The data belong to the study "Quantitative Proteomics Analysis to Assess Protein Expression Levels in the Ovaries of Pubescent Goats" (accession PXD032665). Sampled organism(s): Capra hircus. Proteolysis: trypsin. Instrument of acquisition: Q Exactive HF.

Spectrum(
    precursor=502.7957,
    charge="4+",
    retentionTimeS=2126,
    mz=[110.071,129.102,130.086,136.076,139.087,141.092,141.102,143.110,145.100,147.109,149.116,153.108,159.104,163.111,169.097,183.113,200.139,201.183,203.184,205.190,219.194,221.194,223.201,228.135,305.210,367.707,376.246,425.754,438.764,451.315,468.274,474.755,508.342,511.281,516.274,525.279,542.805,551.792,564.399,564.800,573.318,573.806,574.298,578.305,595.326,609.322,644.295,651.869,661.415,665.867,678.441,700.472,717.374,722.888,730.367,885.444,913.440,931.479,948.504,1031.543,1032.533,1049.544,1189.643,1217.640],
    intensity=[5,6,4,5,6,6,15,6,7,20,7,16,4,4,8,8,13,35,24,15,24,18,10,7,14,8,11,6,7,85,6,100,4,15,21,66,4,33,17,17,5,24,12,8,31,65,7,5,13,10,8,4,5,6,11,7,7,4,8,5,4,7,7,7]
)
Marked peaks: y1 +K[iTRAQ8plex] 451.315 | y2 +L 564.399 | y3 +N 678.441 | b1 +[iTRAQ8plex]-A 376.246 | b3 +SD 578.305 | b4++ +R 367.707 | b6 +VD 948.504 | b6++ 474.755 | b7 +T 1049.544 | b7++ 525.279 | b8++ +P 573.806 | b9 +A 1217.640 | b9++ 609.322 | b10++ +L 665.867 | b11++ +N 722.888 | y3-NH3 661.415 | b4-NH3 717.374 | b6-NH3 931.479 | b7-H2O 1031.543 | b7-NH3 1032.533 | b7-H2O++ 516.274 | b8-H2O++ 564.800 | a9 1189.643 | int(PA-CO) 141.102 | int(PA) 169.097 | int(LN-CO) 200.139 | int(LN) 228.135 | whole tag 305.210
Hits:
#1 [iTRAQ8plex]-ASDRVDTPALNLK[iTRAQ8plex], probability 99%
Formula: C73[13C]14H150N24[15N]2O27 | Calculated mass: 2007.1574 Da | Explained intensity: 59% | Measured neutral mass: 2007.154 Da | Residues the ladder does not order: S2-D3, V5-D6